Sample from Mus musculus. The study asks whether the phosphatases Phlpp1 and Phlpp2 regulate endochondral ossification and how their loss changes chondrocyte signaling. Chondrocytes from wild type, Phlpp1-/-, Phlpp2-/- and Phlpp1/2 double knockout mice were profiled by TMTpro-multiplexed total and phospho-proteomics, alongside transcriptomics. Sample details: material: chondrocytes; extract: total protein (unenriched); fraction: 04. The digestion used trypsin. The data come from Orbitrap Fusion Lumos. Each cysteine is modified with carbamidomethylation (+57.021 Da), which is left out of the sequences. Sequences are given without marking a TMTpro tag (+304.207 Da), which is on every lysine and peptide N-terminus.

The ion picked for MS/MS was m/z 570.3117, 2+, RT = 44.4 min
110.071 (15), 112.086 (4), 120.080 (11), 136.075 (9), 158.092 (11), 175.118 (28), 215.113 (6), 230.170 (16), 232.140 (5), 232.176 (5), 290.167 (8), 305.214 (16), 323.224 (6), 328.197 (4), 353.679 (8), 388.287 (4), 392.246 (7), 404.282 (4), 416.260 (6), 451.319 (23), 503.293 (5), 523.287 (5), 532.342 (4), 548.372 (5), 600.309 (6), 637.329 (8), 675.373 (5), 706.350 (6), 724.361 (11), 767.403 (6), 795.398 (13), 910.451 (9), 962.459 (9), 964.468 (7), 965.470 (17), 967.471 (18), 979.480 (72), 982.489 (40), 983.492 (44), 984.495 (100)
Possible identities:
- SMNSALGR 99%
Mods: only the fixed ones; Mass error: -0.1 ppm; Matched intensity: 25%; Bonds covered: 7 of 7; Taxon: Mus musculus; Neutral mass: 1138.609 Da
Ions assigned: 175.118 [y1]; 305.214 [intact tag]; 795.398 [b5]; 724.361 [b4]; 158.092 [y1-NH3]; 637.329 [b3]; 392.246 [b1]; 706.350 [b4-H2O]; 416.260 [y4]; 767.403 [a5]; 600.309 [y6-NH3]; 215.113 [y2-NH3]; 503.293 [y5]; 232.140 [y2]; 523.287 [b2]; 328.197 [y3-NH3]; 112.086 [R-NH3 immonium]